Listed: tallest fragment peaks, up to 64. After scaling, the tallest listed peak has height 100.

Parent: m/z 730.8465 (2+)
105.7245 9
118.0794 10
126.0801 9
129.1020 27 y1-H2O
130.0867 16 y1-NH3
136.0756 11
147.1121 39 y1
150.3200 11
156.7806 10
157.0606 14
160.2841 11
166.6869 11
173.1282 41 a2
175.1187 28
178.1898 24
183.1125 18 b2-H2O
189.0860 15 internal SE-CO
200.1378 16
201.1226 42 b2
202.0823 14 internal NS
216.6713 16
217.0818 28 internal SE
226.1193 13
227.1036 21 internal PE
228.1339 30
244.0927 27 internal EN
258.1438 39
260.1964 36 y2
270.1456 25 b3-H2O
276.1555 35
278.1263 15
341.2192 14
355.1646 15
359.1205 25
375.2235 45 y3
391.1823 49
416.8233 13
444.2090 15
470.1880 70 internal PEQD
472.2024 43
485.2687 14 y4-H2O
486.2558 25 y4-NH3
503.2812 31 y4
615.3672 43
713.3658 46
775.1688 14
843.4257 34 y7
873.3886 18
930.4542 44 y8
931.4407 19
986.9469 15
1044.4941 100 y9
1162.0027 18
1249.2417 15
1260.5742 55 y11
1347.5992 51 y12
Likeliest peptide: ISSENSNPEQDLK [confident, 99%]
Mods: none | Elemental formula: C59H97N17O26 | Error: -0.4 ppm | Intensity explained: 55%

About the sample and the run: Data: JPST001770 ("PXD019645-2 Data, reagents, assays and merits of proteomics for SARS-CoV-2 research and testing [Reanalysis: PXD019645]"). The peptides come from proteins digested with trypsin. Acquisition was done on Orbitrap Fusion Lumos.